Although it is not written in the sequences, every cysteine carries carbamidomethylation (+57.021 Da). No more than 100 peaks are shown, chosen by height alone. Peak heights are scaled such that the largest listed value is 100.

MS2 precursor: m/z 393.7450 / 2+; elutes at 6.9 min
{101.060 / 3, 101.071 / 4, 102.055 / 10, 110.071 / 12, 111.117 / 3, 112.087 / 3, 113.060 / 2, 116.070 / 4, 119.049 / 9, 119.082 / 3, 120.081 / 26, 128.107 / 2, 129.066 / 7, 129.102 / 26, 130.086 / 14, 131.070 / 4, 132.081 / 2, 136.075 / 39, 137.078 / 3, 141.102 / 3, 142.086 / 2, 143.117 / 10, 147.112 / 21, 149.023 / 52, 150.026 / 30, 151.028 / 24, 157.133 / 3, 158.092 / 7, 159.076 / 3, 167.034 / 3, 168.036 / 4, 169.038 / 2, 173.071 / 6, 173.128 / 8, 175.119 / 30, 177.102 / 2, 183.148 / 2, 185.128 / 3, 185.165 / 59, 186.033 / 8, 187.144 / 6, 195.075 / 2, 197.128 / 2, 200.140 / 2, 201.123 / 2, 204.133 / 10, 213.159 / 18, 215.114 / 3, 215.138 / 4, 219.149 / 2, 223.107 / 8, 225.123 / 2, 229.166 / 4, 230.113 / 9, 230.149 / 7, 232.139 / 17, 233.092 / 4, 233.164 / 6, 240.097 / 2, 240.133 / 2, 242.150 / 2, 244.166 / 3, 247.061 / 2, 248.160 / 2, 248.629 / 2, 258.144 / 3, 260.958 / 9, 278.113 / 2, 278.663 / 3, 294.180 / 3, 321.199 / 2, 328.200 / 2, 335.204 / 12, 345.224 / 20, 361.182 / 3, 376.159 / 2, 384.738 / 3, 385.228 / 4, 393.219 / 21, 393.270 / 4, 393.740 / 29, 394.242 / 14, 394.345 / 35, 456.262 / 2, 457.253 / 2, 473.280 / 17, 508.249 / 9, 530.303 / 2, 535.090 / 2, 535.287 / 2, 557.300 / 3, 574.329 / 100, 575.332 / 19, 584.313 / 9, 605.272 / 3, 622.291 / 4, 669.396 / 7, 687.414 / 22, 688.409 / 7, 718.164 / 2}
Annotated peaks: [(101.071, "Imm-Q"), (112.087, "Imm-R-NH3"), (158.092, "y1-NH3"), (175.119, "y1"), (185.165, "a2"), (187.144, "int(LT-CO)"), (197.128, "int(LT-H2O)"), (213.159, "b2"), (215.114, "y2-NH3"), (215.138, "int(LT)"), (230.113, "int(TQ)"), (232.139, "y2"), (242.150, "int(QI)"), (278.663, "y5-H2O 2+"), (328.200, "y3-NH3"), (335.204, "y6-H2O 2+"), (345.224, "y3"), (384.738, "parent-H2O 2+"), (385.228, "parent-NH3 2+"), (473.280, "y4"), (557.300, "y5-NH3"), (574.329, "y5"), (575.332, "y5 iso1"), (669.396, "y6-H2O"), (687.414, "y6")]
Candidates, best first: {"VLTQIGR": "99%"}
Elemental formula: C34H63N11O10; Calculated monoisotopic mass: 785.4759 Da; Mass error: -0.6 ppm; Intensity explained: 39%; From protein: Elongator complex protein 1 (elp1, Q54Q66); Neutral mass: 785.475 Da

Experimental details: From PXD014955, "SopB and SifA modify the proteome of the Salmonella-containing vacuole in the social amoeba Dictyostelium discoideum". The study's record names Dictyostelium discoideum and Salmonella enterica subsp. enterica serovar Typhimurium str. 14028S. Vacuole-enriched fractions run on NuPAGE 4-12% gel, each lane cut into 10 slices, reduced, alkylated, in-gel trypsin digestion, C18 desalting; nano-LC (EASY-nLC 1000, 15 cm C18, 30 min gradient) on Q Exactive Plus, DDA top-10 HCD. Conditions of this sample: fraction: gel slice 3. The peptides result from digestion with trypsin. Fragment ions were generated by HCD.